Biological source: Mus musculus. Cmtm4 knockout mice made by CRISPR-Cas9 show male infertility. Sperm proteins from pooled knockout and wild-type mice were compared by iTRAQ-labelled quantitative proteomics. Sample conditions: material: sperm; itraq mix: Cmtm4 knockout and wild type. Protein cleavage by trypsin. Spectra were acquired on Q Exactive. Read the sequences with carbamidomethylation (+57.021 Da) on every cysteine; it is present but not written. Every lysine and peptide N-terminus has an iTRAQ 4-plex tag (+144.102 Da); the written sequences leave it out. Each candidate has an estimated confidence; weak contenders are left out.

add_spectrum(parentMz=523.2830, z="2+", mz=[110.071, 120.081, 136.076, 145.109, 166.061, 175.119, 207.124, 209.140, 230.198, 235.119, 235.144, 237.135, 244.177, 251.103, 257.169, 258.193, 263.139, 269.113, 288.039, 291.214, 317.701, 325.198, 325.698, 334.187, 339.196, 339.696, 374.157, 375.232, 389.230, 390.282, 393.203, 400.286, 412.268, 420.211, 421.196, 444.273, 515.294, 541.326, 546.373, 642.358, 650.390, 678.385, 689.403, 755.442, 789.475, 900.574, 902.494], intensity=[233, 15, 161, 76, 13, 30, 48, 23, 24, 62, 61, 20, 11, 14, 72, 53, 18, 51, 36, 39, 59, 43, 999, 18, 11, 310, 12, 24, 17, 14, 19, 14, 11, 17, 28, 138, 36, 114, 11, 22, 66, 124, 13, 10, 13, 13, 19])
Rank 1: IWPHVYS
Assignment confidence: highly likely, 90%
Modified residues: only the fixed ones; Elemental formula: C49[13C]3H72N11[15N]O11; Monoisotopic mass: 1044.5515 Da; Error: -0.0 ppm; Source protein: GTP:AMP phosphotransferase AK3, mitochondrial (Ak3, Q9WTP7); Neutral mass: 1044.551 Da; Order taken from the database: Y6-S7
Peak labels:
269.113 → y(2)+
258.193 → b(1)+
444.273 → b(2)+
541.326 → b(3)+
678.385 → b(4)+
339.696 → b(4)++
389.230 → b(5)++
251.103 → y(2)-H2O+
230.198 → a(1)+
650.390 → a(4)+
334.187 → int PHV
421.196 → int WPH
110.071 → imm. H
136.076 → imm. Y
145.109 → intact tag